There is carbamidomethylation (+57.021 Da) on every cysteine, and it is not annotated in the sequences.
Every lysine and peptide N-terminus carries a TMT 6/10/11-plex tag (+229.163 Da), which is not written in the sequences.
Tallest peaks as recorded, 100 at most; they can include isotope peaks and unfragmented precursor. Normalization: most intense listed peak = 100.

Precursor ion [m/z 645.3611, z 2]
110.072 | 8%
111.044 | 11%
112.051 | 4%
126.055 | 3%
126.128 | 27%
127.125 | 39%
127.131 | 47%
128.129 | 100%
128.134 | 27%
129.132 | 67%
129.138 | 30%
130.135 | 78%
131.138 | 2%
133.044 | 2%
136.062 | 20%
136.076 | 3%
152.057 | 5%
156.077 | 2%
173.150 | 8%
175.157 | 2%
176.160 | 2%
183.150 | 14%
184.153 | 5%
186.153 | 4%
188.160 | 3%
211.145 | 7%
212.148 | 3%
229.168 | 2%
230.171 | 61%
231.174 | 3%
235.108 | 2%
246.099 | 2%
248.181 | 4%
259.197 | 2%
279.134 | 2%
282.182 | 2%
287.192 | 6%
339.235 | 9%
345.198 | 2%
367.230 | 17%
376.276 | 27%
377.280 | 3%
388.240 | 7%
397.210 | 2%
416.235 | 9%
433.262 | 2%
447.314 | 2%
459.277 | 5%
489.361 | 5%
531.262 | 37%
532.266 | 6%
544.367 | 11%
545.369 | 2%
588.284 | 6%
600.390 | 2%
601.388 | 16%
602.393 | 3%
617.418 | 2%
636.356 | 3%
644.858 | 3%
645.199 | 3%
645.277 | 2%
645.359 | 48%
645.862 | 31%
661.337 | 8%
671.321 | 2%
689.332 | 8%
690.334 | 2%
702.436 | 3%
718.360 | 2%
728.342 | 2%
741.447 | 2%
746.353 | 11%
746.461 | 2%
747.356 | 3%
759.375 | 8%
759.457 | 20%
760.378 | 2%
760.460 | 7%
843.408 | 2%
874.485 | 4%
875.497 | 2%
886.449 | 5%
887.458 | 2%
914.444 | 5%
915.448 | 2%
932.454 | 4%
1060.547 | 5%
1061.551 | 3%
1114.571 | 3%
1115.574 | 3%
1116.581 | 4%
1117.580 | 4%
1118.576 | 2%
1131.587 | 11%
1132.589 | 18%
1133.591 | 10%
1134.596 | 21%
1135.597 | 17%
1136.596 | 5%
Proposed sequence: GEN(+0.98)GTGPAK (secure, 99%)
Modified residues: deamidation on N3 | Monoisotopic mass: 1288.7029 Da | Intensity explained: 73% | Bond coverage: 8 of 8 | Species: Mus musculus | Precursor neutral mass: 1288.708 Da | Order not shown by the fragments: none
Ion assignments:
m/z 128.13: reporter ion
m/z 130.14: reporter ion
m/z 129.13: reporter ion
m/z 230.17: cleaved tag
m/z 645.36: precursor++
m/z 127.13: reporter ion
m/z 127.13: reporter ion
m/z 531.26: b3
m/z 645.86: precursor++ 13C
m/z 129.14: reporter ion
m/z 128.13: reporter ion
m/z 126.13: reporter ion
m/z 376.28: y1
m/z 759.46: y6
m/z 601.39: y4
m/z 544.37: y3
m/z 746.35: b6
m/z 416.24: b2
m/z 689.33: b5
m/z 661.34: a5
m/z 388.24: a2
m/z 760.46: y6 13C
m/z 287.19: b1
m/z 532.27: b3 13C
m/z 588.28: b4
m/z 914.44: b8
m/z 886.45: a8
m/z 874.49: y7
m/z 377.28: y1 13C
m/z 702.44: y5
m/z 747.36: b6 13C
m/z 602.39: y4 13C
m/z 231.17: cleaved tag 13C
m/z 636.36: precursor-H2O++
m/z 843.41: b7
m/z 131.14: reporter ion
m/z 690.33: b5 13C
m/z 545.37: y3 13C
m/z 741.45: y6-H2O
m/z 259.20: a1
m/z 875.50: y7 13C
m/z 887.46: a8 13C
m/z 718.36: a6
m/z 915.45: b8 13C
m/z 671.32: b5-H2O
m/z 728.34: b6-H2O
m/z 447.31: y2

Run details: Source organism: Mus musculus. Sample conditions: strain: C57BL/6J; material: pancreatic islets.